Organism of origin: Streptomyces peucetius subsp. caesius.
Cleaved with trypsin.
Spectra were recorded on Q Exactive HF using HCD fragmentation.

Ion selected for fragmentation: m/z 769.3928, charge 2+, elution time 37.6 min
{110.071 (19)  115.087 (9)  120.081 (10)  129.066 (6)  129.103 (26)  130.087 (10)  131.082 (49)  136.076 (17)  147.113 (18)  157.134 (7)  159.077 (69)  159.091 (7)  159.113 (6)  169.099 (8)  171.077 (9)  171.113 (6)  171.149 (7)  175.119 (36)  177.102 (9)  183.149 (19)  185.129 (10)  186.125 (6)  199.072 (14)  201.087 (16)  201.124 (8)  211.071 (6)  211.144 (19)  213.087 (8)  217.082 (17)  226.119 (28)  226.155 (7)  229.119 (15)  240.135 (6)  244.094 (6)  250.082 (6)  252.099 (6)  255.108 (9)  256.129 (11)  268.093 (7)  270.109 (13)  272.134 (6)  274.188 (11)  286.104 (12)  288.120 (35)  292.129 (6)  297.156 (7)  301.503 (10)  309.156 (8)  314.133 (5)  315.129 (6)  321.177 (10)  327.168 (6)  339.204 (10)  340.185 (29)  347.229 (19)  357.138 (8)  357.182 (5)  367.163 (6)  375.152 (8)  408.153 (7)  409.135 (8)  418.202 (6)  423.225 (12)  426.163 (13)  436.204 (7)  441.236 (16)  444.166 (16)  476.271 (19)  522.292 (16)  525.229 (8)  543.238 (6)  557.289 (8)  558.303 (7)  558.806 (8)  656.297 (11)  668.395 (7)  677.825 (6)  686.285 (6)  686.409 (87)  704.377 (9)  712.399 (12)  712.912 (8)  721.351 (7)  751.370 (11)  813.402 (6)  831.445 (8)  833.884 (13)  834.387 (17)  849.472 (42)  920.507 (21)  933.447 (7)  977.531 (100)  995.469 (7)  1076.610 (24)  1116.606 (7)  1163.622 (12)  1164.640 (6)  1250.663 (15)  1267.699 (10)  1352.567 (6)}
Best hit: SAESSVGAYPIETVK [99%]
Modified residues: none
Elemental formula: C67H108N16O25
Precursor error: +2.5 ppm
Intensity explained: 52%
Backbone bonds with an ion: 10 of 14
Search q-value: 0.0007
Protein match: Pyruvate kinase (pyk, A0ABY6IF33)
Position in protein: 309-323
Stretches of unproven order: S1-A2, S5-V6, P10-I11, T13-V14
Fragment ions: 147.113 y(1)+, 347.229 y(3)+, 476.271 y(4)+, 686.409 y(6)+, 849.472 y(7)+, 920.507 y(8)+, 977.531 y(9)+, 1163.622 y(11)+, 1250.663 y(12)+, 159.077 b(2)+, 288.120 b(3)+, 375.152 b(4)+, 129.103 y(1)-H2O+, 130.087 y(1)-NH3+, 668.395 y(6)-H2O+, 270.109 b(3)-H2O+, 357.138 b(4)-H2O+, 543.238 b(6)-H2O+, 131.082 a(2)+, 129.066 int GA, 183.149 int PI-CO, 199.072 int ES-H2O, 201.087 int AE, 201.124 int TV, 211.144 int PI, 217.082 int ES, 292.129 int GAY, 340.185 int PIE, 441.236 int PIET, 136.076 imm. Y